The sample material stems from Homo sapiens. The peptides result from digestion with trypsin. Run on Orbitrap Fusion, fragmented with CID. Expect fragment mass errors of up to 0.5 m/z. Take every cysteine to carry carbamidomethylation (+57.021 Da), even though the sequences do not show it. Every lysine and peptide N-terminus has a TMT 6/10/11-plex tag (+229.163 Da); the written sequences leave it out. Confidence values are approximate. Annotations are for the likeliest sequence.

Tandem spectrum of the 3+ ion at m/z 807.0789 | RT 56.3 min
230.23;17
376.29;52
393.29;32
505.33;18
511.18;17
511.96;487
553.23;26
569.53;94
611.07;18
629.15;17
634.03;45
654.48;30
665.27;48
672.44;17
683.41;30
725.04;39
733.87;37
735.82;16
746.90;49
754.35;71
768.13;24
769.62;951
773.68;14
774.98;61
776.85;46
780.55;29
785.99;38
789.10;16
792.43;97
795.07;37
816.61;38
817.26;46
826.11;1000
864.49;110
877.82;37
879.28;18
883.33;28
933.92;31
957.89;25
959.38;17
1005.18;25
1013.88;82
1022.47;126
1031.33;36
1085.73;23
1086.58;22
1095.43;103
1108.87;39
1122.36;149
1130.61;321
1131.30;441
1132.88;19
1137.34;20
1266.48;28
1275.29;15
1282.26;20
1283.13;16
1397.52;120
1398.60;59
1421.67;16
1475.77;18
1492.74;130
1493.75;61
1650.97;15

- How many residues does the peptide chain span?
  Peptide length = 14 residues.

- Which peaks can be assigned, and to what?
  y10²⁺ (826.11), y4²⁺ (511.96), y4 or b13²⁺ (1022.47), b10 (1397.52), y5²⁺ (569.53), b10+i (1398.60), y1 (376.29), y3 (665.27), y6²⁺ (634.03), y8-H2O²⁺ (725.04), y8²⁺ (733.87), b11²⁺ (877.82), b1 (393.29), y12²⁺ (933.92), y7²⁺ (683.41), b3 (654.48), y6 (1266.48), y11²⁺ (883.33), b2 (553.23), b12²⁺ (957.89)

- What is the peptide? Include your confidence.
  YCTDPSTVEDKCEK (0.90)

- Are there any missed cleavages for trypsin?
  Missed sites: 1, after K11.

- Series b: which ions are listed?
  b1, b2, b3, b10, b11 and b12.

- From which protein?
  Isoform Alpha of Pancreatic secretory granule membrane major glycoprotein GP2 (GP2, P55259-3), residues 176 to 189.